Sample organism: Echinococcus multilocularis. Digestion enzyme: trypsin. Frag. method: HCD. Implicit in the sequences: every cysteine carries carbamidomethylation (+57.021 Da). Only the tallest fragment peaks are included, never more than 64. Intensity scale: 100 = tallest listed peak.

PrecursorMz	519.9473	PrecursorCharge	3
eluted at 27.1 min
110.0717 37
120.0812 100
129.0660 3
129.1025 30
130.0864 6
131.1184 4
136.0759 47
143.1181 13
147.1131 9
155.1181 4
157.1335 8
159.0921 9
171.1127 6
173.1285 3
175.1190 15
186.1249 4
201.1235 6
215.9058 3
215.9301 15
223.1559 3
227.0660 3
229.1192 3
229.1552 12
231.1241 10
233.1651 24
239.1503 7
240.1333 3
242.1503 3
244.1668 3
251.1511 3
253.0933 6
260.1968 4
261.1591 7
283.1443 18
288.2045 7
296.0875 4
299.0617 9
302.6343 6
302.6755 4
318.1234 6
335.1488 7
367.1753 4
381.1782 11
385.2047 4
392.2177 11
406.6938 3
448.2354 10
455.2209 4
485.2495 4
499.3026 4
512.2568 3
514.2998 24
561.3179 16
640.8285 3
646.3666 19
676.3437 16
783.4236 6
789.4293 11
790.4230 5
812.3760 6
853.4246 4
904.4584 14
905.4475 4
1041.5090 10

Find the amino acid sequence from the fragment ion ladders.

The precursor m/z of 519.9473 at charge 3+ translates to a neutral mass of 1556.820 Da.

In the y series, reading runs from the C-terminus and begins at water plus a proton (19.018):
y1 175.1190: +156.1012 = R
y2 335.1488: +160.0298 = C(+57.02)
y3 448.2354: +113.0866 = L/I
y4 561.3179: +113.0825 = L/I
y5 676.3437: +115.0258 = D
y6 789.4293: +113.0856 = L/I
y7 904.4584: +115.0291 = D
y8 1041.5090: +137.0506 = H
Difference between MH+ and the last y ion: 516.32 = a gap of unknown composition

Together the steps give [516.32 Da]HDLDLLCR, with each open stretch written as its mass. L is written for L/I.

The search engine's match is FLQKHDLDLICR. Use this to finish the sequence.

FLQK accounts for the 516.32 gap (calc. 516.306).
Total: 1556.813 Da calculated, 1556.820 Da from the precursor.

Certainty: high, 99%
Peak identities: 110.0717 H immonium | 120.0812 F immonium | 175.1190 y1+ | 201.1235 DL-CO internal | 229.1192 DL internal | 233.1651 a2+ | 242.1503 LQ internal | 253.0933 HD internal | 261.1591 b2+ | 318.1234 y2-NH3+ | 335.1488 y2+ | 385.2047 b6++ | 448.2354 y3+ | 499.3026 b4-H2O+ | 512.2568 y8-H2O++ | 561.3179 y4+ | 640.8285 y10-NH3++ | 676.3437 y5+ | 789.4293 y6+ | 904.4584 y7+ | 1041.5090 y8+